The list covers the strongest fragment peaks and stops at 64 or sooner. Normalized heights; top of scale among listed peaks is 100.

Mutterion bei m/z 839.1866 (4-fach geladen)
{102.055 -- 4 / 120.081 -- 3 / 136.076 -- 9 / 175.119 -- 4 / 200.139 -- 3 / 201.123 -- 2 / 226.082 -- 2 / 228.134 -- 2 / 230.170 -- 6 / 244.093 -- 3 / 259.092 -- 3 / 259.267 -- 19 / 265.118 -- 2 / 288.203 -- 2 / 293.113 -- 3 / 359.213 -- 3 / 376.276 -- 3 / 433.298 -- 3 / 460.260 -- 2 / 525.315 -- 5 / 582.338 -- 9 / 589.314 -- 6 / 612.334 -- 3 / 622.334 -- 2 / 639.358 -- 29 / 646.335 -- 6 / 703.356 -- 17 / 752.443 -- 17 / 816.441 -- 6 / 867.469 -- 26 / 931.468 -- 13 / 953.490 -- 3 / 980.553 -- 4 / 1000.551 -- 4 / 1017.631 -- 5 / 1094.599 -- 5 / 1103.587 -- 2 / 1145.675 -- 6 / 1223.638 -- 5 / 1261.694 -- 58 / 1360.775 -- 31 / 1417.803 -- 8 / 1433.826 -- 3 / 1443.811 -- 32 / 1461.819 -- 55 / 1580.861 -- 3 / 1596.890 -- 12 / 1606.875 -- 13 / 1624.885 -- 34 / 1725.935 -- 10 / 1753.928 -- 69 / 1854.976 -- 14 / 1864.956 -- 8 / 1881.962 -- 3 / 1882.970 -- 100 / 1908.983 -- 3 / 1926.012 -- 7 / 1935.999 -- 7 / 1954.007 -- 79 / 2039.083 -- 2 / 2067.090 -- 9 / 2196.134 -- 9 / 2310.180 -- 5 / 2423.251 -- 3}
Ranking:
- (tmt)-ETISK(tmt)EDVTYEEAIENIDIGGPGM(ox)LR (98%)
Mods: a TMT 6/10/11-plex tag on the N-terminus, a TMT 6/10/11-plex tag on K5 and oxidation on M24 | Mass error: +1.8 ppm | Explained intensity: 92% | Cleavages seen: 20 of 25 | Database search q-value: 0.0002 | Organism: Bacillus subtilis
Matched peaks:
{102.055 -- 4 imm E / 120.081 -- 3 n/a / 136.076 -- 9 imm Y / 175.119 -- 4 y1 / 200.139 -- 3 int(NI-CO) / 201.123 -- 2 int(IS) / 226.082 -- 2 int(EN-H2O) / 228.134 -- 2 int(NI) / 230.170 -- 6 cleaved tag / 244.093 -- 3 int(EN) / 259.092 -- 3 int(EE) / 259.267 -- 19 n/a / 265.118 -- 2 int(TY) / 288.203 -- 2 y2 / 293.113 -- 3 int(YE) / 359.213 -- 3 b1 / 376.276 -- 3 n/a / 433.298 -- 3 n/a / 460.260 -- 2 b2 / 525.315 -- 5 y5-CH4SO / 582.338 -- 9 y6-CH4SO / 589.314 -- 6 y5 / 612.334 -- 3 n/a / 622.334 -- 2 n/a / 639.358 -- 29 y7-CH4SO / 646.335 -- 6 y6 / 703.356 -- 17 y7 / 752.443 -- 17 y8-CH4SO / 816.441 -- 6 y8 / 867.469 -- 26 y9-CH4SO / 931.468 -- 13 y9 / 953.490 -- 3 n/a / 980.553 -- 4 y10-CH4SO / 1000.551 -- 4 n/a / 1017.631 -- 5 b5 / 1094.599 -- 5 y11-CH4SO / 1103.587 -- 2 n/a / 1145.675 -- 6 n/a / 1223.638 -- 5 y12-CH4SO / 1261.694 -- 58 b7 / 1360.775 -- 31 b8 / 1417.803 -- 8 n/a / 1433.826 -- 3 a9 / 1443.811 -- 32 b9-H2O / 1461.819 -- 55 b9 / 1580.861 -- 3 n/a / 1596.890 -- 12 a10 / 1606.875 -- 13 b10-H2O / 1624.885 -- 34 b10 / 1725.935 -- 10 a11 / 1753.928 -- 69 b11 / 1854.976 -- 14 a12 / 1864.956 -- 8 b12-H2O / 1881.962 -- 3 n/a / 1882.970 -- 100 b12 / 1908.983 -- 3 n/a / 1926.012 -- 7 a13 / 1935.999 -- 7 b13-H2O / 1954.007 -- 79 b13 / 2039.083 -- 2 a14 / 2067.090 -- 9 b14 / 2196.134 -- 9 b15 / 2310.180 -- 5 b16 / 2423.251 -- 3 b17}

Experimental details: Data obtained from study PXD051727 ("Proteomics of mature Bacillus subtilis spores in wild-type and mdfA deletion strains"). Organism of origin: Bacillus subtilis PY79. Recorded for this sample: strain: PY79; material: mature spores; extract: high pH reversed-phase peptide fraction; fraction: 2. Cleavage enzyme: trypsin. The spectra were recorded on Orbitrap Fusion.